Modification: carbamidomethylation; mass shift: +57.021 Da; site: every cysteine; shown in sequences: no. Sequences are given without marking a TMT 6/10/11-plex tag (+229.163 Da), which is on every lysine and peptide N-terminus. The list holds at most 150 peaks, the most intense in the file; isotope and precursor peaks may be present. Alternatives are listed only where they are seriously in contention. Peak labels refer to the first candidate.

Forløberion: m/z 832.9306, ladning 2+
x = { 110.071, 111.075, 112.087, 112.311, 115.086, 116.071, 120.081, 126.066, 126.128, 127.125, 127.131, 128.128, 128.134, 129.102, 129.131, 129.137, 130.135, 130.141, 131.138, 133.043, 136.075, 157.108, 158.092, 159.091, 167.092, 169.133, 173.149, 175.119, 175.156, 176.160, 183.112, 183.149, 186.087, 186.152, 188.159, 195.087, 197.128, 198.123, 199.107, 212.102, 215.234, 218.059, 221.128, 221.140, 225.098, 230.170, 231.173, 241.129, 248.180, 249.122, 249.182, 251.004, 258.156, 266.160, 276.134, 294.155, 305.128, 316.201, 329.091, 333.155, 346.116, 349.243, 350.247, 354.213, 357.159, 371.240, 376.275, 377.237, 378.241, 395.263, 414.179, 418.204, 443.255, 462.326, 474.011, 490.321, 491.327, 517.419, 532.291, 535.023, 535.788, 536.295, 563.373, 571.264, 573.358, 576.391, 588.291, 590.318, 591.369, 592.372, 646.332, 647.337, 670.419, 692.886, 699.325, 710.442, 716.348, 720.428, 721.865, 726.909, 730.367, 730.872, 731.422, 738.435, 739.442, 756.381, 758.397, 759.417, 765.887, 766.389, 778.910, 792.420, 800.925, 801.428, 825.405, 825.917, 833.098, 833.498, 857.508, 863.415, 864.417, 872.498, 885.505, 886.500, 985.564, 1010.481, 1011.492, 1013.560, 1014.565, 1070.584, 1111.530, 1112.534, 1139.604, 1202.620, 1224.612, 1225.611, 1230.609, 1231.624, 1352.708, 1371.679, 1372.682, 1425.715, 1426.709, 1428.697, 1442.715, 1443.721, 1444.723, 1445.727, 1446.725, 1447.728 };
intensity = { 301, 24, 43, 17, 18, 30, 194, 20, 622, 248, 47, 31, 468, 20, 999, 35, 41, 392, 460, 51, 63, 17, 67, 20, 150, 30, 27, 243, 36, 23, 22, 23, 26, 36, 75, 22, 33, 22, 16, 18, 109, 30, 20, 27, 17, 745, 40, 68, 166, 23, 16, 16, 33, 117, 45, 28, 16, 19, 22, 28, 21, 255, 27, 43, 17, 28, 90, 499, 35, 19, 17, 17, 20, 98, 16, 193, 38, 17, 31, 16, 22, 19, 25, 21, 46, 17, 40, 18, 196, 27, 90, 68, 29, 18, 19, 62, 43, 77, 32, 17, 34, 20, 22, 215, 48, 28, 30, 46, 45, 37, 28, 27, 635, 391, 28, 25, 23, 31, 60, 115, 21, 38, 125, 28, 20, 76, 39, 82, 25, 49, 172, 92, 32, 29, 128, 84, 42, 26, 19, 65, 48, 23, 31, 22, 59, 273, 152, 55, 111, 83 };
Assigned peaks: y1+ +R 175.119; b1+ +F 377.237; b2+ +I 490.321; b3+ +T 591.369; b4+ +F 738.435; b5+ +F 885.505; b6+ +Q 1013.560; b7+ +G 1070.584; b8+ +C 1230.609; y1-H2O+ 157.108; y1-NH3+ 158.092; y2-CH4SO+ 258.156; y2-NH3+ 305.128; y3-CH4SO+ 371.240; y5-CH4SO+ 588.291; y6-CH4SO+ 716.348; y7-CH4SO+ 863.415; y8-CH4SO+ 1010.481; y9-CH4SO+ 1111.530; y10-CH4SO+ 1224.612; b3-H2O+ 573.358; b4-H2O+ 720.428; a1+ 349.243; a2+ 462.326; a3+ 563.373; a4+ 710.442; a5+ 857.508; a6+ 985.564; a8+ 1202.620; parent-CH4SO++ 800.925; int(FQG) 333.155; int(QGC) 346.116; immonium R-NH3 112.087; immonium F 120.081; immonium C(cam) 133.043; whole tag 230.170; tag reporter 126.128; tag reporter 127.125; tag reporter 127.131; tag reporter 128.128; tag reporter 128.134; tag reporter 129.131; tag reporter 129.137; tag reporter 130.135; tag reporter 130.141; tag reporter 131.138; whole tag isotope 231.173; a1+ isotope 350.247; b1+ isotope 378.241; b2+ isotope 491.327; b3+ isotope 592.372; b4+ isotope 739.442; parent-CH4SO++ isotope 801.428; y7-CH4SO+ isotope 864.417; y8-CH4SO+ isotope 1011.492; b6+ isotope 1014.565; y9-CH4SO+ isotope 1112.534; y10-CH4SO+ isotope 1225.611
Leading candidate: FITFFQGCLM(ox)R (confidence 0.99)
Mods: oxidation on M10
Monoisotopic mass: 1663.8417 Da
Precursor neutral mass: 1663.847 Da

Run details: Protease used: trypsin.